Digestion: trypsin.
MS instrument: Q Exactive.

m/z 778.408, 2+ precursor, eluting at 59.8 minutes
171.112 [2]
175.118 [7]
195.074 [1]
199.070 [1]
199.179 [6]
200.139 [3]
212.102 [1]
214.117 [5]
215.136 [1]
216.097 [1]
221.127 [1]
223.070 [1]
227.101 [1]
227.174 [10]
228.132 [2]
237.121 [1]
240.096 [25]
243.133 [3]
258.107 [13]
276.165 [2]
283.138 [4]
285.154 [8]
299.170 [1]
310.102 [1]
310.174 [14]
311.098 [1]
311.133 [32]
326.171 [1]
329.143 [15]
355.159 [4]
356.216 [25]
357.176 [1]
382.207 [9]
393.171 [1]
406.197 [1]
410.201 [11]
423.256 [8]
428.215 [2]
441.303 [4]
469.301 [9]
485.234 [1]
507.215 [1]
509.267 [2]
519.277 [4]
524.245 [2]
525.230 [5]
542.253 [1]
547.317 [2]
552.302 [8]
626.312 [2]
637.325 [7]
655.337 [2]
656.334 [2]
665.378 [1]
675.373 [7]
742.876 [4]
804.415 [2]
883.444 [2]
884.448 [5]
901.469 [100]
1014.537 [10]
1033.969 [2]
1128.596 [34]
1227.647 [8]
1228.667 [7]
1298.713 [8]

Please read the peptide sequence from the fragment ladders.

At charge 2+, a precursor m/z of 778.408 gives a neutral mass of 1554.801 Da.

Take water plus a proton (19.018) as the start and read the y series from the C-terminus:
y1 175.118: +156.100 = R
y2 276.165: +101.047 = T
y? 547.317: +271.152 = an unread stretch
y? 675.373: +128.056 = Q
y? 804.415: +129.042 = E
y? 901.469: +97.054 = P
y? 1128.596: +227.127 = a gap, perhaps A + R, or L/I + N, or Q + V
Subtract the last y ion from the whole peptide (MH+): 427.21 = an unread stretch

Series: b; read from: N-terminus; start: a proton (1.007):
b2 258.107: +257.100 = a gap, perhaps A + W, or C(+57.02) + P, or E + Q
b3 329.143: +71.036 = A
b4 428.215: +99.072 = V
b5 542.253: +114.038 = N
b6 655.337: +113.084 = L/I

Result: <257.100>AVNLPEQ<271.152>TR, incomplete where a mass is shown. Mass does not tell L from I, so L stands for either.

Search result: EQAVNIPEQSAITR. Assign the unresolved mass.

257.100: EQ, 257.101 by calculation
271.152: SAI, 271.153 by calculation
Whole peptide: calculated 1554.800 Da, measured 1554.801.

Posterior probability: 0.99
Peak identities:
m/z 171.11: AV internal
m/z 175.12: y1
m/z 200.14: NI-CO internal
m/z 214.12: VN internal
m/z 215.14: IT internal
m/z 216.10: QS internal
m/z 227.10: PE internal
m/z 228.13: NI internal
m/z 240.10: b2-H2O
m/z 258.11: b2
m/z 276.17: y2
m/z 285.15: AVN internal
m/z 299.17: QAV internal
m/z 311.13: b3-H2O
m/z 329.14: b3
m/z 355.16: PEQ internal
m/z 410.20: b4-H2O
m/z 428.22: b4
m/z 524.25: b5-H2O
m/z 525.23: b5-NH3
m/z 542.25: b5
m/z 547.32: y5
m/z 626.31: PEQSAI internal
m/z 637.33: b6-H2O
m/z 655.34: b6
m/z 675.37: y6
m/z 804.42: y7
m/z 884.45: y8-NH3
m/z 901.47: y8
m/z 1128.60: y10